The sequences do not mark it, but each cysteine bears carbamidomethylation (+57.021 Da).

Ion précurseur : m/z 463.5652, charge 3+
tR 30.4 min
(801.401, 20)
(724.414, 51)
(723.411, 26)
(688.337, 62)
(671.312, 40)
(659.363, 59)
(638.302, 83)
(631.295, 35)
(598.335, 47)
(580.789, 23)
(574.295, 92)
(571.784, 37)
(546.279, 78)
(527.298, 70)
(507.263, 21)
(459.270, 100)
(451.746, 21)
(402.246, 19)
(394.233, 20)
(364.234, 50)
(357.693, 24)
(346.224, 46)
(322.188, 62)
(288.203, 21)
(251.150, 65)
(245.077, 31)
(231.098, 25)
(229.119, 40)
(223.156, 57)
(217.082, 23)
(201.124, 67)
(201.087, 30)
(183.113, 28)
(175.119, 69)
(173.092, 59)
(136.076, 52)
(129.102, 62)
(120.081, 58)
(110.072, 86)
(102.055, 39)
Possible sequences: {"LDEEDKLSHFR": 0.99}
Modifications: none | Formula: C60H93N17O21 | Matched intensity: 40% | Bonds covered: 8 of 10 | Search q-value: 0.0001 | Protein match: Kynureninase (Kynu, Q9CXF0) | Location: 33-43 | Organism: Mus musculus | Stretches of unproven order: S8-H9
Fragment annotation: 110.072 = immonium H | 638.302 = y10 2+ | 546.279 = y4 | 175.119 = y1 | 201.124 = a2 | 322.188 = y2 | 659.363 = y5 | 120.081 = immonium F | 229.119 = b2 | 102.055 = immonium E | 571.784 = y9-H2O 2+ | 580.789 = y9 2+ | 451.746 = y7 2+ | 507.263 = y8-H2O 2+ | 394.233 = y6 2+

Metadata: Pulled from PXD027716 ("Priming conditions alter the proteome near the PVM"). Taxon: Mus musculus. Sample conditions: strain: T. gondii ME49 expressing GFP and luciferase; material: bone marrow-derived dendritic cells; treatment: Toxoplasma gondii infection; time: 2 h post-infection. The proteins were cleaved with trypsin. Peptides were fragmented with HCD and the spectra were recorded on Q Exactive HF.